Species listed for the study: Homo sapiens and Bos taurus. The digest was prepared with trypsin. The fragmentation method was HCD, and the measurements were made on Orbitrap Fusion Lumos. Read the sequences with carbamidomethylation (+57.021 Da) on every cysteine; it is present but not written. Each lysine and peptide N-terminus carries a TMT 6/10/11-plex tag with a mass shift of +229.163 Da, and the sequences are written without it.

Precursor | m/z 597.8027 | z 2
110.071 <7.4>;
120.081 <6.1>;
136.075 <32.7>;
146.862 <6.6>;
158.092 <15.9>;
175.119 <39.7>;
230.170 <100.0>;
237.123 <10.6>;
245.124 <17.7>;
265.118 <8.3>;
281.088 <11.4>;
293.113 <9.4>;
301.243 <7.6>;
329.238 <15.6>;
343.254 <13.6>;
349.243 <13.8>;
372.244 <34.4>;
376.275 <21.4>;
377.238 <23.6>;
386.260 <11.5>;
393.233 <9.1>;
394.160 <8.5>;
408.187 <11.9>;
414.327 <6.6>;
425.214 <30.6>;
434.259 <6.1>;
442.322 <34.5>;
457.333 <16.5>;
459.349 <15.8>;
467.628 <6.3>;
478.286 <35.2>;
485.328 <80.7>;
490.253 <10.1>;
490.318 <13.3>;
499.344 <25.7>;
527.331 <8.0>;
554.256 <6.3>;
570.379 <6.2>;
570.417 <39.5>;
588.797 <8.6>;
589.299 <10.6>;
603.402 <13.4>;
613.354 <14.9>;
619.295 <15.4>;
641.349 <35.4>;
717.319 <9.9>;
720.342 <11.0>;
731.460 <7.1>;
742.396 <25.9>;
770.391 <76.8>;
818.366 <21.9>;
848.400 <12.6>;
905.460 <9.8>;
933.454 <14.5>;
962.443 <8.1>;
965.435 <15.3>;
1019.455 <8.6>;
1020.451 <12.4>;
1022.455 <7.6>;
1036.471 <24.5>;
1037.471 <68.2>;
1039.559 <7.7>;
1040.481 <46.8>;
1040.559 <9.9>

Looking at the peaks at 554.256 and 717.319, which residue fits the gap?
A residue mass of 163.063, that of tyrosine (Y), matches the observed gap of 163.063.

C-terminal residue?
R, arginine.

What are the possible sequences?
FTYEYSR
Probability: 99%
Alternatives: n/a

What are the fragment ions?
120.081 [Imm-F] | 136.075 [Imm-Y] | 158.092 [y(1)-NH3] | 175.119 [y(1)] | 230.170 [cleaved tag] | 245.124 [y(2)-NH3] | 349.243 [a(1)] | 377.238 [b(1)] | 394.160 [int(TYE)] | 408.187 [y(3)-NH3] | 425.214 [y(3)] | 478.286 [b(2)] | 554.256 [y(4)] | 588.797 [precursor-H2O 2+] | 589.299 [precursor-H2O 2+ iso1] | 613.354 [a(3)] | 641.349 [b(3)] | 717.319 [y(5)] | 742.396 [a(4)] | 770.391 [b(4)] | 818.366 [y(6)] | 905.460 [a(5)] | 933.454 [b(5)]

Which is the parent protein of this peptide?
Alpha-fetoprotein (AFP, Q3SZ57, Bos taurus), residues 355 to 361.